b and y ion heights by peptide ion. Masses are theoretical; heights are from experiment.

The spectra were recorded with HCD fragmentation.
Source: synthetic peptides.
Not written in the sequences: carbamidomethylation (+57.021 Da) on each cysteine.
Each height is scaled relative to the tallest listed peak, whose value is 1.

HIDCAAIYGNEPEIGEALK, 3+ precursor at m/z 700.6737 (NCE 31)
    1432.7318/0.01 [y13]
    1319.6478/0.09 [y12]
    1244.5365/0.09 [b11]
    1156.5845/0.13 [y11]
    1115.4939/0.08 [b10]
    1099.5630/0.09 [y10]
    1001.4509/0.09 [b9]
    985.5201/0.08 [y9]
    977.4542/0.02 [b18++]
    944.4294/0.11 [b8]
    925.4355/0.01 [y17++]
    920.9122/0.01 [b17++]
    856.4775/0.96 [y8]
    781.3661/0.74 [b7]
    759.4247/0.09 [y7]
    668.2820/1.00 [b6]
    660.3275/0.02 [y12++]
    630.3821/0.25 [y6]
    622.7719/0.09 [b11++]
    597.2449/0.42 [b5]
    558.2505/0.02 [b10++]
    526.2078/0.17 [b4]
    517.2980/0.36 [y5]
    501.2291/0.02 [b9++]
    472.7184/0.03 [b8++]
    460.2766/0.04 [y4]
    428.7424/0.31 [y8++]
    391.1867/0.07 [b7++]
    366.1772/0.07 [b3]
    334.6447/0.09 [b6++]
    331.2340/0.12 [y3]
    315.6947/0.01 [y6++]
    299.1261/0.08 [b5++]
    263.6076/0.03 [b4++]
    260.1969/0.05 [y2]
    259.1526/0.01 [y5++]
    251.1503/0.13 [b2]
    147.1128/0.15 [y1]

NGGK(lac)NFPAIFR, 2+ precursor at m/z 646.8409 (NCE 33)
    1178.6317/0.03 [y10]
    1121.6102/0.11 [y9]
    1064.5887/0.10 [y8]
    971.4945/0.01 [b9]
    864.4727/0.71 [y7]
    787.3734/0.02 [b7]
    750.4297/0.36 [y6]
    690.3206/0.03 [b6]
    603.3613/1.00 [y5]
    543.2521/0.02 [b5]
    532.7980/0.01 [y8++]
    506.3085/0.08 [y4]
    435.2714/0.06 [y3]
    429.2092/0.11 [b4]
    322.1874/0.20 [y2]
    302.1843/0.01 [y5++]
    229.0931/0.08 [b3]
    175.1190/0.17 [y1]
    172.0717/0.10 [b2]

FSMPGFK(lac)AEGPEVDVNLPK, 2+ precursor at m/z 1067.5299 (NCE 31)
    1768.9116/0.14 [y16]
    1614.8374/0.11 [y14]
    1467.7689/0.19 [y13]
    1350.6035/0.04 [b12]
    1267.6528/0.43 [y12]
    1196.6157/0.15 [y11]
    1010.5517/0.33 [y9]
    994.4771/0.12 [b18++]
    993.9957/0.15 [y18++]
    950.4797/0.54 [y17++]
    884.9594/1.00 [y16++]
    867.4069/0.15 [b7]
    784.4564/0.09 [y7]
    782.8530/0.20 [b14++]
    685.3879/0.30 [y6]
    570.3610/0.39 [y5]
    520.2224/0.27 [b5]
    471.2926/0.16 [y4]
    463.2010/0.03 [b4]
    357.2496/0.14 [y3]
    244.1656/0.89 [y2]
    235.1077/0.16 [b2]
    147.1128/0.35 [y1]

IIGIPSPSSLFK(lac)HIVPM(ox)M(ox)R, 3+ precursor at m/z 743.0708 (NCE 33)
    1262.6384/0.08 [y9]
    915.9657/0.32 [y15++]
    915.4539/0.10 [y7]
    867.4393/0.05 [y14++]
    823.9233/0.22 [y13++]
    778.3950/0.04 [y6]
    665.3109/0.10 [y5]
    566.2425/0.21 [y4]
    397.2809/0.04 [b4]
    284.1969/1.00 [b3]
    227.1754/0.41 [b2]
    175.1190/0.24 [y1]

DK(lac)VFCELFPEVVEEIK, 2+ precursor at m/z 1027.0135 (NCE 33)
    1331.7094/0.05 [y11]
    1202.6667/0.05 [y10]
    1089.5826/0.15 [y9]
    942.5142/0.41 [y8]
    716.4189/0.06 [y6]
    617.3505/0.13 [y5]
    562.2871/0.03 [b4]
    518.2820/0.10 [y4]
    415.2187/0.41 [b3]
    389.2395/0.05 [y3]
    316.1503/1.00 [b2]
    260.1969/0.13 [y2]
    147.1128/0.08 [y1]

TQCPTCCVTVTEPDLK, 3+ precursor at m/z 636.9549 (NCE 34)
    661.3099/0.09 [y11++]
    588.2446/0.05 [b5]
    472.2766/0.07 [y4]
    260.1969/1.00 [y2]
    147.1128/0.75 [y1]

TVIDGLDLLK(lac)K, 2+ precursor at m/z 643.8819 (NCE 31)
    1086.6405/0.49 [y9]
    973.5565/0.58 [y8]
    940.5350/0.03 [b9]
    858.5295/0.21 [y7]
    827.4509/0.07 [b8]
    714.3668/0.19 [b7]
    688.4240/0.20 [y5]
    573.3970/0.12 [y4]
    486.2558/0.13 [b5]
    460.3130/0.11 [y3]
    401.2577/0.02 [y6++]
    347.2289/0.31 [y2]
    314.2074/0.43 [b3]
    201.1234/1.00 [b2]
    147.1128/0.55 [y1]

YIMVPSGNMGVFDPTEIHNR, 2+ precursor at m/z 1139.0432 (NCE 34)
    1770.8228/0.31 [y16]
    1673.7700/0.02 [y15]
    1586.7380/0.01 [y14]
    1529.7166/0.02 [y13]
    1415.6736/0.05 [y12]
    1284.6332/0.15 [y11]
    1227.6117/0.03 [y10]
    1128.5432/0.15 [y9]
    981.4749/0.07 [y8]
    885.9150/0.05 [y16++]
    866.4479/1.00 [y7]
    668.3475/0.02 [y5]
    604.3163/0.02 [b5]
    539.3049/0.08 [y4]
    507.2636/0.03 [b4]
    426.2208/0.09 [y3]
    408.1952/0.27 [b3]
    289.1619/0.04 [y2]
    277.1547/0.85 [b2]
    175.1190/0.05 [y1]

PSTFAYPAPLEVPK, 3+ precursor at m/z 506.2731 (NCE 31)
    1084.6038/0.01 [y10]
    850.5033/0.16 [y8]
    835.3985/0.03 [b8]
    753.4505/0.07 [y7]
    682.4134/0.40 [y6]
    667.3086/0.31 [b6]
    585.3607/0.06 [y5]
    507.2870/1.00 [y9++]
    504.2453/0.30 [b5]
    472.2766/0.10 [y4]
    433.2082/0.10 [b4]
    425.7553/0.04 [y8++]
    377.2289/0.05 [y7++]
    343.2340/0.05 [y3]
    341.7103/0.20 [y6++]
    286.1397/0.05 [b3]
    244.1656/0.22 [y2]
    185.0921/0.08 [b2]
    147.1128/0.12 [y1]

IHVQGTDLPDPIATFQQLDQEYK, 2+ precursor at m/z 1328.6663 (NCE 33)
    1792.8752/0.27 [y15]
    1580.7955/0.50 [y13]
    1370.6587/0.21 [y11]
    1299.6216/0.20 [y10]
    1198.5739/0.21 [y9]
    1076.5371/0.26 [b10]
    864.4574/0.46 [b8]
    795.3883/0.20 [y6]
    751.3734/0.28 [b7]
    350.2187/0.77 [b3]
    310.1761/0.24 [y2]
    251.1503/1.00 [b2]
    147.1128/0.16 [y1]

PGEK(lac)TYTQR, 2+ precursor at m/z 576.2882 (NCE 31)
    1054.5164/0.98 [y8]
    997.4949/0.28 [y7]
    868.4523/0.36 [y6]
    849.3989/0.01 [b7]
    748.3512/0.04 [b6]
    668.3362/0.75 [y5]
    585.2878/0.07 [b5]
    567.2885/1.00 [y4]
    499.2511/0.03 [y7++]
    484.2402/0.28 [b4]
    434.7298/0.19 [y6++]
    404.2252/0.25 [y3]
    374.6792/0.01 [b6++]
    303.1775/0.10 [y2]
    284.1241/0.32 [b3]
    175.1190/0.36 [y1]
    155.0815/0.42 [b2]